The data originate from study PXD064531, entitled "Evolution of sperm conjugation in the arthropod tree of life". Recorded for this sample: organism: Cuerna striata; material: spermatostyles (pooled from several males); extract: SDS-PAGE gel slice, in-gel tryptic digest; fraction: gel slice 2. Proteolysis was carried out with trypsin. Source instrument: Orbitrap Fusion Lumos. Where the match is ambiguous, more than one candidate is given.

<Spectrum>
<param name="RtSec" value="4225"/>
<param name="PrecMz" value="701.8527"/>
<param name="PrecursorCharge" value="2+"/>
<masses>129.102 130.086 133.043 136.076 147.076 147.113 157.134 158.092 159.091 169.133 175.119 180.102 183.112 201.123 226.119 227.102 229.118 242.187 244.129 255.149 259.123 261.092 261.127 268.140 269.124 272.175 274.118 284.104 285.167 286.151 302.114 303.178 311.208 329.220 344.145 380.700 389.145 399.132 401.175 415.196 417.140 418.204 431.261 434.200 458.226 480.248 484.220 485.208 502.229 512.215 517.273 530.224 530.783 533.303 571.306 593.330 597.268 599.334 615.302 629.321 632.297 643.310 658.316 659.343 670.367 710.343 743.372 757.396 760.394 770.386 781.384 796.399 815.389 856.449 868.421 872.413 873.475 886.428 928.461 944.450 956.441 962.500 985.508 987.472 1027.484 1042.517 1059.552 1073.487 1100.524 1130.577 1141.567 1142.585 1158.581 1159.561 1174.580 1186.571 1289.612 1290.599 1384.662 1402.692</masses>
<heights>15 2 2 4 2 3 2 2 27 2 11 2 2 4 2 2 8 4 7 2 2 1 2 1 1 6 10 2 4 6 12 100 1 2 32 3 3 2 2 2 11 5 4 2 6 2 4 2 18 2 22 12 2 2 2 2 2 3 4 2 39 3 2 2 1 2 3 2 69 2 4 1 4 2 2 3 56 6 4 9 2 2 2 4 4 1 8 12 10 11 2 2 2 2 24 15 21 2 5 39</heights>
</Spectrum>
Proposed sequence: IDDWLKDVDQR [0.99]
Precursor mass error: +1.4 ppm | Explained intensity: 75% | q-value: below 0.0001 | Neutral mass: 1401.691 Da | Order not fixed by the main ion series: none
Explained peaks: 158.092 y1-NH3; 159.091 imm. W; 175.119 y1; 201.123 a2; 229.118 b2; 242.187 internal-LK; 244.129 internal-KD; 274.118 internal-DW-CO; 285.167 y2-H2O; 286.151 y2-NH3; 302.114 internal-DW; 303.178 y2; 344.145 b3; 380.700 y6 2+; 401.175 y3-NH3; 415.196 internal-DWL; 417.140 internal-DDW; 418.204 y3; 458.226 internal-KDVD; 502.229 a4; 512.215 b4-H2O; 517.273 y4; 530.224 b4; 632.297 y5; 643.310 b5; 743.372 y6-NH3; 760.394 y6; 856.449 y7-NH3; 868.421 b7-H2O; 873.475 y7; 886.428 b7; 1059.552 y8; 1100.524 b9; 1174.580 y9; 1289.612 y10; 1402.692 p